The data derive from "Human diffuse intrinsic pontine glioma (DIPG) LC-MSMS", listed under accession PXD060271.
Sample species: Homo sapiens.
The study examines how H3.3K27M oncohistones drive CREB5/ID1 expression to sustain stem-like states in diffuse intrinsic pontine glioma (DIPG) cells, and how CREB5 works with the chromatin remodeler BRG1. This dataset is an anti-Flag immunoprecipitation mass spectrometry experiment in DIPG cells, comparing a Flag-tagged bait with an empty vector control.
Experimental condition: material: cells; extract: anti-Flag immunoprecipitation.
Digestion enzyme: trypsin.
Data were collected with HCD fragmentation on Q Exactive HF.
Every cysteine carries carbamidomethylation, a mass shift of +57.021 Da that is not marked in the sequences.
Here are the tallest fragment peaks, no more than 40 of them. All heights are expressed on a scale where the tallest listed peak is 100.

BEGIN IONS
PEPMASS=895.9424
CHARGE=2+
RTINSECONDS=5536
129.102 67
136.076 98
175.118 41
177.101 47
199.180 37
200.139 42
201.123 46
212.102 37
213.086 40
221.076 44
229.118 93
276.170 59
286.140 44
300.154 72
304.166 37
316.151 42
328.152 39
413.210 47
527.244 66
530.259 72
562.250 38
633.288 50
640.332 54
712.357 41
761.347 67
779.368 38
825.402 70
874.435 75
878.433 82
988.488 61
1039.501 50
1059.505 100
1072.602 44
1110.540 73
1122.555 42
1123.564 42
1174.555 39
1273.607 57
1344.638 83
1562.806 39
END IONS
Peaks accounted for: 221.076 y2, 562.250 b5, 633.288 b6, 761.347 b7, 874.435 b8, 988.488 b9, 1059.505 b10, 1273.607 b12, 1344.638 b13, 316.151 y3-18, 304.166 a3, 286.140 int(AVD), 300.154 int(DAL), 328.152 int(PTE), 527.244 int(PTEAQ), 640.332 int(PTEAQL), 136.076 immonium Y
Possible identities:
1. YAPTEAQLNAVDALIDS (99%)
Theoretical neutral mass: 1789.8734 Da; Error: -1.8 ppm; Share of listed intensity explained: 46%; Backbone bonds with an ion: 9 of 16; Source protein: X-ray repair cross-complementing protein 5 (XRCC5, P13010); Species: Homo sapiens; Precursor neutral mass: 1789.870 Da; Residues whose order the peaks leave open: Y1-E5, V11-D12, D16-S17